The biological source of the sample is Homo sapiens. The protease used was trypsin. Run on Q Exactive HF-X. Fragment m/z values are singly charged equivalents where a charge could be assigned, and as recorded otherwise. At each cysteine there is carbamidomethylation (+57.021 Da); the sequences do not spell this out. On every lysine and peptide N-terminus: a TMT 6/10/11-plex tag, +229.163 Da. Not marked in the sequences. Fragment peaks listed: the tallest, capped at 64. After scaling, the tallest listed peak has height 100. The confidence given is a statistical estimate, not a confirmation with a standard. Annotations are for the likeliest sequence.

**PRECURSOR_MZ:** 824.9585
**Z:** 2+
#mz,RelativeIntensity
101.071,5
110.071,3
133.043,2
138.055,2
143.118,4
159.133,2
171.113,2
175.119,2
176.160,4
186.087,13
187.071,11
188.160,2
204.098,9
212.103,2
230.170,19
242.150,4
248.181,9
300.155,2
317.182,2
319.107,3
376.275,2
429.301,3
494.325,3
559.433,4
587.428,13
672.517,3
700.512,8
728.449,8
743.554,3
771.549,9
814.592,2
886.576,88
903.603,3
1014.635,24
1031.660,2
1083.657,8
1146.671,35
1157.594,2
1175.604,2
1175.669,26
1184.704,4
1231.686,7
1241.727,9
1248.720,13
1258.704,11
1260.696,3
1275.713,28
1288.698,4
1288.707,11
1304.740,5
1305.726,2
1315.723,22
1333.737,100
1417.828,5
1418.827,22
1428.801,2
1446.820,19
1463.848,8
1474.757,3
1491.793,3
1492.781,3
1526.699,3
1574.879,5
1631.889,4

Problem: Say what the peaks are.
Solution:
* 101.071 = imm Q
* 133.043 = imm C(cam)
* 186.087 = y2-18
* 187.071 = y2-17
* 204.098 = y2
* 230.170 = whole tag
* 300.155 = y3-17
* 317.182 = y3
* 319.107 = int CTG
* 559.433 = a1
* 587.428 = b1
* 672.517 = a2
* 700.512 = b2
* 743.554 = a3
* 771.549 = b3
* 886.576 = b4
* 1014.635 = b5
* 1275.713 = b7
* 1428.801 = b9-17

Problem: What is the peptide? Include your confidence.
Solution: KLADQCTGLQG
Estimated confidence: 99%
Other possibilities: none in contention

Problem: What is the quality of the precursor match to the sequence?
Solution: The calculated m/z comes out at 824.9583, for an error of +0.3 ppm.

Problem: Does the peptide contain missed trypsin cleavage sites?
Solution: Number missed: 1, directly after K1.

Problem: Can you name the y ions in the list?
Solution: y2 and y3.